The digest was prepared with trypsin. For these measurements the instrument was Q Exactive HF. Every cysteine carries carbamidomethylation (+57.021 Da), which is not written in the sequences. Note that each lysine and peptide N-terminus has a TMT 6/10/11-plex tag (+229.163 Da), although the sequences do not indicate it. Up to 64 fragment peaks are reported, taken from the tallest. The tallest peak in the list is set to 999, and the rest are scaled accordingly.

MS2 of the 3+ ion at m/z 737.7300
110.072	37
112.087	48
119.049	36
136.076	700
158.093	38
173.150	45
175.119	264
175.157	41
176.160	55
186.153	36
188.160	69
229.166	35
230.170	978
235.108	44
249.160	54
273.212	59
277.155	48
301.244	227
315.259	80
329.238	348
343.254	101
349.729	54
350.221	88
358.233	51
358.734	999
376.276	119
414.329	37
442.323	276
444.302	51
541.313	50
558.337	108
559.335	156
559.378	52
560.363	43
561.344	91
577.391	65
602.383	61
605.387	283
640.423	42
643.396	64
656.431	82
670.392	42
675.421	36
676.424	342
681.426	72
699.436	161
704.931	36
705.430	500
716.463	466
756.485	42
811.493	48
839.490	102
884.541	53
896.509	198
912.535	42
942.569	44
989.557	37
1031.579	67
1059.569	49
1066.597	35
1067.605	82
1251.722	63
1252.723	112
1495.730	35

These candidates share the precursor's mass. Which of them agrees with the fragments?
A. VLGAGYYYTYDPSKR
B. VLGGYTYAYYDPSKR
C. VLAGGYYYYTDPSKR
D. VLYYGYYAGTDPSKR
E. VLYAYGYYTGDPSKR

E.

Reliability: 90%
Assignments: 112.087: imm. R-NH3; 136.076: imm. Y; 158.093: y1-NH3; 175.119: y1; 230.170: whole tag; 235.108: internal YA; 249.160: internal LY-CO; 277.155: internal LY; 301.244: a1; 329.238: b1; 349.729: y4-H2O²⁺; 350.221: y4-NH3²⁺; 358.734: y4²⁺; 414.329: a2; 442.323: b2; 577.391: a3; 602.383: y3-NH3; 605.387: b3; 676.424: b4; 699.436: y4-NH3; 716.463: y4; 811.493: a5; 839.490: b5; 896.509: b6; 989.557: y7; 1031.579: a7; 1059.569: b7; 1495.730: b11